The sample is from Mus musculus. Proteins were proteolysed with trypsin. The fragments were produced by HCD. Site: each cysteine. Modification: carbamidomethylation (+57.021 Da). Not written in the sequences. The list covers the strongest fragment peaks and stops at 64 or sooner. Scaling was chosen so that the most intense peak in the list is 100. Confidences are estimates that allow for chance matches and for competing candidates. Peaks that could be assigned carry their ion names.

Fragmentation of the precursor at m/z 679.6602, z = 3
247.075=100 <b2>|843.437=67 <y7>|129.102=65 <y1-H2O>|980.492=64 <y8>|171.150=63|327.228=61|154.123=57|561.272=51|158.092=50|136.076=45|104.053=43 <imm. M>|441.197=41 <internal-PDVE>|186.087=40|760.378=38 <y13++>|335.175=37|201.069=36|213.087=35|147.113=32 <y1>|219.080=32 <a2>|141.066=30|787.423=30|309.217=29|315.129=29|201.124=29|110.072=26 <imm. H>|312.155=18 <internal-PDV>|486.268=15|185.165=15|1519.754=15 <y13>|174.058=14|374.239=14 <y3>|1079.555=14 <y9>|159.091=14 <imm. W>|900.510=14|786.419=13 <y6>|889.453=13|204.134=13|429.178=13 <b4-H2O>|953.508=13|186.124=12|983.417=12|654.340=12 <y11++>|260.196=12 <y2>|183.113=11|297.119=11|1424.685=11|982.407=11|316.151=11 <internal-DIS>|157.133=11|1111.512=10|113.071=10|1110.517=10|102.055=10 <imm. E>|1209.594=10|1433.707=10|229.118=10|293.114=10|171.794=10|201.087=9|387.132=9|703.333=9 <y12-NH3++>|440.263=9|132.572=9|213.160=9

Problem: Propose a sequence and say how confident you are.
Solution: MDISAPDVEVHGPEWNLK
Chance of being right: 99%
Could also be: none found